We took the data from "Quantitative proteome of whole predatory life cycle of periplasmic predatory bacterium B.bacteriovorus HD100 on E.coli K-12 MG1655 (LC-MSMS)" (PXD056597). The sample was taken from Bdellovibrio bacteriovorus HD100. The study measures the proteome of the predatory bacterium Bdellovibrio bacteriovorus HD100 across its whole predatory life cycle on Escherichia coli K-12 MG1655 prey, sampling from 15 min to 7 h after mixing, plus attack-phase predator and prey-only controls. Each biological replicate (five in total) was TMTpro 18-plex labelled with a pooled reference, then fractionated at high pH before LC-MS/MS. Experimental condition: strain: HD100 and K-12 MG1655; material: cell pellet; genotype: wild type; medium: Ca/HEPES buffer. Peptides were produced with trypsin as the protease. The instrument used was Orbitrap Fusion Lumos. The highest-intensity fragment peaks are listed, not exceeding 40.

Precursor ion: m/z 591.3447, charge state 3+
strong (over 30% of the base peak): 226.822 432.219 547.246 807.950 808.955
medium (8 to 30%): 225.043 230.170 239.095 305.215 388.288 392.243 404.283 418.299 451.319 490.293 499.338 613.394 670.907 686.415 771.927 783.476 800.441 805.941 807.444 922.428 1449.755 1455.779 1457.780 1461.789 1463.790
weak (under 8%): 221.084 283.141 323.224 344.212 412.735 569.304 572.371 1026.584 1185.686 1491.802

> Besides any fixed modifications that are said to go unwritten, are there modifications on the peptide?
Yes. To be listed: a TMTpro tag on the N-terminus and a TMTpro tag on K2.

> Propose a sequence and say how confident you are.
* [TMTpro]-LK[TMTpro]FLDDQER [0.98]

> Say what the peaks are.
432.22 y3 | 547.25 y4 | 670.91 b6++ | 305.22 tag ion | 418.30 b1 | 499.34 b3++ | 613.39 b5++ | 922.43 y7

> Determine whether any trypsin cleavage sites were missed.
The peptide has 1, after K2.

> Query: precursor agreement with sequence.
Compared with the calculated m/z (591.3448), the error amounts to -0.1 ppm.

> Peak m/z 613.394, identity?
The ion b5++ accounts for m/z 613.394: the first 5 residues (LKFLD), charge 2+.

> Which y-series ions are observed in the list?
y3, y4 and y7.